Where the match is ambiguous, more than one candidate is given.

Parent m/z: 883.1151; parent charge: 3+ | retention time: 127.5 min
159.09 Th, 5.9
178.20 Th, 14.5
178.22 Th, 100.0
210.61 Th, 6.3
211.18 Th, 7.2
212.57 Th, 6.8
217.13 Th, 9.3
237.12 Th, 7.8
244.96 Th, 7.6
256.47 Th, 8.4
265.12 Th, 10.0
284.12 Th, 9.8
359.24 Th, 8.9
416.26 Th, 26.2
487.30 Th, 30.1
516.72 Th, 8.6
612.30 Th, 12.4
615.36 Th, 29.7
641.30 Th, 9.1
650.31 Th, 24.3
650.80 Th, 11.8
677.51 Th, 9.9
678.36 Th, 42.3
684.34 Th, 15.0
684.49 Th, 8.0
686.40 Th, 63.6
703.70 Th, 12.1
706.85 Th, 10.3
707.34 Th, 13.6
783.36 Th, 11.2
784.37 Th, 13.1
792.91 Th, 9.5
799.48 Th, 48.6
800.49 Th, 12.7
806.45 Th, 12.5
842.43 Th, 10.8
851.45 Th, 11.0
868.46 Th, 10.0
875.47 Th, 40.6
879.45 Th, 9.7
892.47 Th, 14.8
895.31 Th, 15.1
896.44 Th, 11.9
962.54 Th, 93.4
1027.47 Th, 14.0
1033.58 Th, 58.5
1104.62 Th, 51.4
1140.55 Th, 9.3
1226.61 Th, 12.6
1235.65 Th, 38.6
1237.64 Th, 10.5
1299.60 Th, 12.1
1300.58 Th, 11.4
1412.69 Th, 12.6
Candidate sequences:
1) GGTLGMPKDEAANGLMAAYLAQAGLAR (90%)
Mods: none | Formula: C113H187N33O36S2 | Precursor mass error: -0.9 ppm | Explained intensity: 49% | Bonds covered: 11 of 26 | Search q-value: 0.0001
Explained peaks: y3+ 359.24 | y4+ 416.26 | y5+ 487.30 | y6+ 615.36 | b14-H2O++ 641.30 | b14++ 650.31 | y7+ 686.40 | b15++ 706.85 | b15++ M+1 707.34 | y8+ 799.48 | y9+ 962.54 | y10+ 1033.58 | y11+ 1104.62 | y12+ 1235.65 | b14+ 1299.60 | b15+ 1412.69

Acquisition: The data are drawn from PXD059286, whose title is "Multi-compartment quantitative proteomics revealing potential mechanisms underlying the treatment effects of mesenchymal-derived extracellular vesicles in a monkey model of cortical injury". Sample species: Macaca mulatta. Experimental condition: material: depleted plasma; health: cortical injury of primary motor cortex; time: 14 days after injury (before second infusion). Proteins were proteolysed with trypsin. Instrument used: Orbitrap Fusion Lumos. Fragmentation used: HCD.